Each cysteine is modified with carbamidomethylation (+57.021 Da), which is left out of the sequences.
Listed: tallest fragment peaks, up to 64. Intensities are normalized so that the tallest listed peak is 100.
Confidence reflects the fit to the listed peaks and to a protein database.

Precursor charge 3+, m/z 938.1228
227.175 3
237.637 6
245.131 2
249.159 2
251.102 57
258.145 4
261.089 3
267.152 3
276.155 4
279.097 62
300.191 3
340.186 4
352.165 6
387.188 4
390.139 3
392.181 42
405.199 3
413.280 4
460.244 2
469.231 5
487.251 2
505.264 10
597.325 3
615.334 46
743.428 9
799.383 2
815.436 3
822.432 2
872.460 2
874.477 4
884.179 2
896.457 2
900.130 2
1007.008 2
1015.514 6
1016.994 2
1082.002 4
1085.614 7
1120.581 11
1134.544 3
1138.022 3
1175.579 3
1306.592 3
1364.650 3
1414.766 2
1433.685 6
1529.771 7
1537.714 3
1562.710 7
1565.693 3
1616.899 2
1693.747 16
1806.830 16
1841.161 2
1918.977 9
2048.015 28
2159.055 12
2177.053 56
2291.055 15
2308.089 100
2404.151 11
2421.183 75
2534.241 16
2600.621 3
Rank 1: DYLLMEEEFIRNQEQMKPLEEK [99%]
Mods: none; Chemical formula: C123H194N30O41S2; Calculated mass: 2811.3459 Da; Precursor error: +0.2 ppm; Matched intensity: 80%; Cleavages seen: 12 of 21; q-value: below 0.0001; Protein's organism: Rattus norvegicus; Order not shown by the fragments: D1-Y2, E8-I10, R11-Q15, P18-L19, E21-K22
Fragment ions: 227.175 (int. LL) | 245.131 (int. LM) | 251.102 (a2+) | 258.145 (y2-H2O+) | 261.089 (b2-H2O+) | 276.155 (y2+) | 279.097 (b2+) | 340.186 (int. PLE) | 387.188 (y3-H2O+) | 392.181 (b3+) | 405.199 (y3+) | 469.231 (int. PLEE) | 487.251 (b4-H2O+) | 505.264 (b4+) | 597.325 (y5-H2O+) | 615.334 (y5+) | 743.428 (y6+) | 874.477 (y7+) | 1529.771 (y12+) | 1918.977 (y15+) | 2048.015 (y16+) | 2159.055 (y17-H2O+) | 2177.053 (y17+) | 2291.055 (y18-NH3+) | 2308.089 (y18+) | 2404.151 (y19-NH3+) | 2421.183 (y19+) | 2534.241 (y20+)

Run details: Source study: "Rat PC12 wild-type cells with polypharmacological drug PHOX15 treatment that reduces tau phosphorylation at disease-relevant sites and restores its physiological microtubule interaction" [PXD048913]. Organism(s): Rattus norvegicus. The digesting enzyme was trypsin. Source instrument: Q Exactive.